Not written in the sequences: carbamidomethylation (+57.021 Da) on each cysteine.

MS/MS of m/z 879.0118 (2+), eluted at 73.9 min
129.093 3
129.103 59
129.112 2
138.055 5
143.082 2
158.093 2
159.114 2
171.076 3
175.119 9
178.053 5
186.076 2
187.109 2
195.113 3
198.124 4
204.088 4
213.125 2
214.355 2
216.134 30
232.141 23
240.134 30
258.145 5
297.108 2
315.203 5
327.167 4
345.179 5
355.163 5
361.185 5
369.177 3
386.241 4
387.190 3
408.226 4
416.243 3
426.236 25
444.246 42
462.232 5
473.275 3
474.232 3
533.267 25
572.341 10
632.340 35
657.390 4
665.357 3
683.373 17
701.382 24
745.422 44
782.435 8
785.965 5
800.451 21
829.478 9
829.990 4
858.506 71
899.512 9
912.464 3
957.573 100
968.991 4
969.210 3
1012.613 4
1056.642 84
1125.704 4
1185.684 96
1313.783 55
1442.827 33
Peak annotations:
129.112 R immonium
158.093 y(1)-NH3
159.114 a(2)
175.119 y(1)
187.109 b(2)
198.124 int(SK-H2O)
216.134 int(SK)
232.141 y(2)
240.134 int(KE-H2O)
258.145 int(KE)
315.203 b(3)
327.167 int(SKE-H2O)
345.179 int(SKE)
361.185 y(3)
369.177 int(EKE-H2O)
386.241 int(KEK)
387.190 int(EKE)
426.236 b(4)-H2O
444.246 b(4)
462.232 y(4)
473.275 int(SKEK)
533.267 y(5)
572.341 b(5)
632.340 y(6)
657.390 y(12)^2
683.373 b(6)-H2O
701.382 b(6)
745.422 y(7)
782.435 b(7)-H2O
785.965 y(14)^2
800.451 b(7)
829.478 y(15)^2
858.506 y(8)
899.512 b(8)
957.573 y(9)
1012.613 b(9)
1056.642 y(10)
1125.704 b(10)
1185.684 y(11)
1313.783 y(12)
1442.827 y(13)
Assignment: VSKEKEVVLLVATEGR
Certainty: 99%
Mods: none; Molecular formula: C77H137N21O25; Monoisotopic mass: 1756.0094 Da; Bonds covered: 15 of 15; Protein's organism: Homo sapiens

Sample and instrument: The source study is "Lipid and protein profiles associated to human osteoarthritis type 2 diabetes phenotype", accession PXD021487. Sample from Homo sapiens. Peptides were produced with trypsin as the protease. Spectra from Q Exactive, fragmentation method HCD.